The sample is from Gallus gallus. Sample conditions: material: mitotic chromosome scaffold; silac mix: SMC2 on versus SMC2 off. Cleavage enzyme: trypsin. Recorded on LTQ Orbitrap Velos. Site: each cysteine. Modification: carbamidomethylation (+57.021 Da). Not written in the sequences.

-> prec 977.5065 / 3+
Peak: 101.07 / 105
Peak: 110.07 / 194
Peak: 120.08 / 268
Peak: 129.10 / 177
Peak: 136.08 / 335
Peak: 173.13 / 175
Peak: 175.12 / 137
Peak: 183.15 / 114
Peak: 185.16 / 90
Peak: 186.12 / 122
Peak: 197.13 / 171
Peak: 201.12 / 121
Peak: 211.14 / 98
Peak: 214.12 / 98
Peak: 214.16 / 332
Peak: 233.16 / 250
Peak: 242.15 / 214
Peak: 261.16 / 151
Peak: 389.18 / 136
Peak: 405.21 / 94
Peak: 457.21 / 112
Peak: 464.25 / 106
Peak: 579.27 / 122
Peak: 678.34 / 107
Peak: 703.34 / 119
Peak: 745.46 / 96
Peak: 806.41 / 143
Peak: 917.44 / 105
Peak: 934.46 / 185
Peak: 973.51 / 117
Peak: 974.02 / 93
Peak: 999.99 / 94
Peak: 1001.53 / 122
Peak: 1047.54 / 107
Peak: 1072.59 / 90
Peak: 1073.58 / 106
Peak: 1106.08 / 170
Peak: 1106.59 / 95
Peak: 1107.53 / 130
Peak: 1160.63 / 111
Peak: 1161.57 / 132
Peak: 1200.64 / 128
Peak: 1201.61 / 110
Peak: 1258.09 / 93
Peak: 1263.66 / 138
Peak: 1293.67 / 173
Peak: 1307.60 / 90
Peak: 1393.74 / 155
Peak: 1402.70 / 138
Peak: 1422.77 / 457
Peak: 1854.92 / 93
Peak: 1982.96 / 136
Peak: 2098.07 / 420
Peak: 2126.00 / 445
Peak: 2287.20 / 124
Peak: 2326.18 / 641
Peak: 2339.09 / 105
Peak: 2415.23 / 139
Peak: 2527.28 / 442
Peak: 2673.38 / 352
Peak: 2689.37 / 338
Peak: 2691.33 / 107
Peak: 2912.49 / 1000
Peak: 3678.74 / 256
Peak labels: 101.07 -> a1, 110.07 -> Imm-H, 136.08 -> Imm-Y, 175.12 -> y1, 214.16 -> a2, 242.15 -> b2, 405.21 -> b3, 464.25 -> y8-NH3++, 703.34 -> b6-NH3, 999.99 -> y17++, 1001.53 -> y9, 1072.59 -> y10, 1106.08 -> y19++, 1200.64 -> y11, 1263.66 -> y22++, 2098.07 -> y18, 2326.18 -> y20, 2689.37 -> y23
Candidates, best first:
- QLYSLDIVQQEYIHQAGLNQSDLVR (prob. 90%)
Modified residues: none
Elemental formula: C129H204N36O42
Theoretical neutral mass: 2929.4934 Da
Backbone bonds with an ion: 10 of 24
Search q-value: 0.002
Species: Gallus gallus
Observed mass: 2929.498 Da
Stretches of unproven order: Q1-L2, S4-L5, Q9-H14, G17-V24